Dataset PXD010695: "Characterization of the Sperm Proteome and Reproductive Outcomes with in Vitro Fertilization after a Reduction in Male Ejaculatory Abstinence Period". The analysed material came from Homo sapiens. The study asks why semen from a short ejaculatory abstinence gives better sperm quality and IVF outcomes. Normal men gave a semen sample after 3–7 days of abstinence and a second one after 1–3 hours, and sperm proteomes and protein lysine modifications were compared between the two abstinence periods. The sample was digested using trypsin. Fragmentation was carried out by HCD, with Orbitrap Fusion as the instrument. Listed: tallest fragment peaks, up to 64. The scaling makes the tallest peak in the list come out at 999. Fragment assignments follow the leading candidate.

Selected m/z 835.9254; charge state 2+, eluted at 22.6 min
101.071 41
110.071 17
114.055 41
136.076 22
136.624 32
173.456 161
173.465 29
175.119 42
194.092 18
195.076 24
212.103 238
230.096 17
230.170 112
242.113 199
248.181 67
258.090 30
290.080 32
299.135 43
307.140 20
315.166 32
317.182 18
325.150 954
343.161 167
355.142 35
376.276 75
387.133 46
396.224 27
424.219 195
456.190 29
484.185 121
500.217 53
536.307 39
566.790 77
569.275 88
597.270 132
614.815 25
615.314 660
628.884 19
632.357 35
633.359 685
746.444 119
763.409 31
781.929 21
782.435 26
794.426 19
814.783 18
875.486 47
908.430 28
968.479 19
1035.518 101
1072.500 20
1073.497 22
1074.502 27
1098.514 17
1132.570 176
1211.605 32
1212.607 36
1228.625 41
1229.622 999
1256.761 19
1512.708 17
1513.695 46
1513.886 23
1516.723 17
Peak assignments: 376.276 -> y1 | 536.307 -> y2 | 633.359 -> y3 | 746.444 -> y4 | 875.486 -> y5 | 1035.518 -> y6 | 1132.570 -> y7 | 566.790 -> y7^2 | 1229.622 -> y8 | 615.314 -> y8^2 | 114.055 -> b1 | 242.113 -> b2 | 343.161 -> b3 | 1211.605 -> y8-H2O | 325.150 -> b3-H2O | 424.219 -> b4-H2O | 315.166 -> a3 | 230.096 -> int(PC[Carbamidomethyl]-CO) | 258.090 -> int(PC[Carbamidomethyl]) | 290.080 -> int(C[Carbamidomethyl]E) | 355.142 -> int(PPC[Carbamidomethyl]) | 387.133 -> int(PC[Carbamidomethyl]E) | 484.185 -> int(PPC[Carbamidomethyl]E) | 500.217 -> int(PC[Carbamidomethyl]EL) | 597.270 -> int(PPC[Carbamidomethyl]EL) | 101.071 -> immonium Q | 230.170 -> tag ion | 1212.607 -> y8-H2O 13C
Leading candidate: [Acetyl]-AQTVPPC[Carbamidomethyl]ELPC[Carbamidomethyl]K[TMT6plex] (99%)
PTMs: acetylation on the N-terminus, carbamidomethylation on C7, carbamidomethylation on C11 and a TMT 6/10/11-plex tag on K12
Formula: C69[13C]4H120N17[15N]O22S2
Calculated mass: 1669.8371 Da
Backbone bonds with an ion: 11 of 11
Taxon: Homo sapiens
Observed mass: 1669.836 Da
Order not fixed by the main ion series: none